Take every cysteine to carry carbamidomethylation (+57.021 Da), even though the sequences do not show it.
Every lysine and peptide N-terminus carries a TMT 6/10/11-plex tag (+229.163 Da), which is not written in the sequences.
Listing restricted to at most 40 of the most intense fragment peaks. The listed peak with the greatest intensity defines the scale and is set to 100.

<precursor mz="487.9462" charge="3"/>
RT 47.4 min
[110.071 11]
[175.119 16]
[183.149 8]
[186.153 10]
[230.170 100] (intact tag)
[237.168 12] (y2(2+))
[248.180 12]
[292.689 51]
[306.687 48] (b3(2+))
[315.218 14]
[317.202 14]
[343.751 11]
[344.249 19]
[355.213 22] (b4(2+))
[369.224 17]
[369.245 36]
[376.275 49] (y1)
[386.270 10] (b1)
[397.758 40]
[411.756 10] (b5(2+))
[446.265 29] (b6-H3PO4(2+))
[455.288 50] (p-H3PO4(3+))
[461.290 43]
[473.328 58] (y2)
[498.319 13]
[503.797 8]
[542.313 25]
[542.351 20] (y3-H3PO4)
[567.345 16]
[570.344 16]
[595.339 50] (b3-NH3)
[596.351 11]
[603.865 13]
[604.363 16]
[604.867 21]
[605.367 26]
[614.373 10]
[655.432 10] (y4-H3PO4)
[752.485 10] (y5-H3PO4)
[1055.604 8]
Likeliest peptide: RPEPLS(+79.97)PK (confidence 0.99)
Intensity explained: 50% | Backbone bonds with an ion: 6 of 7 | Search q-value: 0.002 | Protein: Opioid growth factor receptor (OGFR, Q9NZT2) | Protein positions: 373-380 | Protein's organism: Homo sapiens | Observed mass: 1460.817 Da | Peptide ends: one end was not made by the enzyme | Order not shown by the fragments: P2-E3

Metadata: Source species: Homo sapiens. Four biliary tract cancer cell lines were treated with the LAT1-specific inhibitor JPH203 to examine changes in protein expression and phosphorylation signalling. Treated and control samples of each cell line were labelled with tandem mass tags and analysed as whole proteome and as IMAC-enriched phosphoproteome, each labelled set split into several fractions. Experimental condition: strain: HuCCT1; material: biliary tract cancer cells; extract: IMAC phosphopeptide enrichment. The protease here was trypsin. Recorded on Q Exactive.